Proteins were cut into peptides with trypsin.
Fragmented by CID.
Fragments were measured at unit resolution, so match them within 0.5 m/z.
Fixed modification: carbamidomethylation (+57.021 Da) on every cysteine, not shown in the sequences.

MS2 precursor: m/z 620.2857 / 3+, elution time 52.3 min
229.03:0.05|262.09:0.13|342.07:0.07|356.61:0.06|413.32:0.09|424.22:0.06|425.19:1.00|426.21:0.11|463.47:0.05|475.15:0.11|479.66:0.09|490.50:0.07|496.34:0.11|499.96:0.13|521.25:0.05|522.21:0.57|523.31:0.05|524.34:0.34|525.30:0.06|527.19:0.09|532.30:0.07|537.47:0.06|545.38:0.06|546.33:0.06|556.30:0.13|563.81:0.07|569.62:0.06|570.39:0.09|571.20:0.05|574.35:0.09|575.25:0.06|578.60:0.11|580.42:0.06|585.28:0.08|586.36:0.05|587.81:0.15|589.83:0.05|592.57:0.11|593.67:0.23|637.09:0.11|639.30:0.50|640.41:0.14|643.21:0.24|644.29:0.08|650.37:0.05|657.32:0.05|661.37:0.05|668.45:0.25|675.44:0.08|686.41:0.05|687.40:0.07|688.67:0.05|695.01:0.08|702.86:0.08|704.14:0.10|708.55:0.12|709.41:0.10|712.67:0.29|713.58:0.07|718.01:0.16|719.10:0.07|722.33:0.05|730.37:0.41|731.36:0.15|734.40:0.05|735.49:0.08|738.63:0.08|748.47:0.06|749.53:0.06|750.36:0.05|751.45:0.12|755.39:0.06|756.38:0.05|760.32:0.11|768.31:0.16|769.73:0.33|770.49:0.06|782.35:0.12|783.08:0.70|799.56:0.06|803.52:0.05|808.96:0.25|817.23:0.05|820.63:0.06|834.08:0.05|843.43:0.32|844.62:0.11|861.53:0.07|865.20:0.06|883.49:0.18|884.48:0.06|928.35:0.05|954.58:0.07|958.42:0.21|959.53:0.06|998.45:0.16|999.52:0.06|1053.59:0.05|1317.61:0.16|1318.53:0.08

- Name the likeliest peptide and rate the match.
  - ELDRFSLDS[Formyl]EDVYSR	90%

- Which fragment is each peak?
  262.09 [y2] | 425.19 [y3] | 426.21 [y3 iso1] | 496.34 [b4-H2O] | 499.96 [y8²⁺] | 524.34 [y4] | 525.30 [y4 iso1] | 546.33 [b9²⁺] | 556.30 [y9²⁺] | 639.30 [y5] | 640.41 [y5 iso1] | 661.37 [b5] | 668.45 [b11²⁺] | 718.01 [b12²⁺] | 730.37 [b6-H2O] | 748.47 [b6] | 751.45 [y12²⁺] | 768.31 [y6] | 808.96 [y13²⁺] | 861.53 [b7] | 883.49 [y7] | 884.48 [y7 iso1] | 958.42 [b8-H2O] | 959.53 [b8-H2O iso1] | 998.45 [y8] | 999.52 [y8 iso1]

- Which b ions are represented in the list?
  b5, b6, b7, b9, b11 and b12.

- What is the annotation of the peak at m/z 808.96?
  The ion y13²⁺ accounts for m/z 808.96: the last 13 residues (DRFSLDSEDVYSR), charge 2+.